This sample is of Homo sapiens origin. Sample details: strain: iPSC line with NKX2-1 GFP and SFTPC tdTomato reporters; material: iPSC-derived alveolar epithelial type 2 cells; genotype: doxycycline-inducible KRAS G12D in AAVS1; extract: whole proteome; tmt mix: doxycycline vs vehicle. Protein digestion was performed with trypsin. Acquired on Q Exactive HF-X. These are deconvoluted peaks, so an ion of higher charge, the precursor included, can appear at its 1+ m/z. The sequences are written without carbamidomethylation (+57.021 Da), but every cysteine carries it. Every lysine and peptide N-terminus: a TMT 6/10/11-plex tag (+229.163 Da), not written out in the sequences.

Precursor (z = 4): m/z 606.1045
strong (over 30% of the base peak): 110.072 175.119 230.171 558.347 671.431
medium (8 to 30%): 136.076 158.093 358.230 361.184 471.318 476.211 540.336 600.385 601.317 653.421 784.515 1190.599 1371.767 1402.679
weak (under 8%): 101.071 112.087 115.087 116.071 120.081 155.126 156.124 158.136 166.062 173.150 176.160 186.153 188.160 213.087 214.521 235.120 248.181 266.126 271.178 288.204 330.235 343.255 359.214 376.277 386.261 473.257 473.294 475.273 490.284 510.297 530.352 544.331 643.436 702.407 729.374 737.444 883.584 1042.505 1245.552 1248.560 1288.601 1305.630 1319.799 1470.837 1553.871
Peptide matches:
1. ENQQVAKDVTLHQALLR	very high, 99%
Mods: only the fixed ones | Precursor mass error: -0.7 ppm | Backbone bonds with an ion: 10 of 16 | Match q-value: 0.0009 | Taxon: Homo sapiens | Observed mass: 2420.389 Da | Residues the ladder does not order: V5-D8, T10-L11, Q13-L15
Peak identities: 175.119 (y1 +R), 288.204 (y2 +L), 600.385 (y5 +QAL), 737.444 (y6 +H), 359.214 (b1 +E), 473.257 (b2 +N), 601.317 (b3 +Q), 729.374 (b4 +Q), 1371.767 (b8), 1470.837 (b9 +V), 158.093 (y1-17), 271.178 (y2-17), 1553.871 (b10-18), 544.331 (AKD internal), 101.071 (Imm-Q), 110.072 (Imm-H), 112.087 (Imm-R-17), 230.171 (cleaved tag)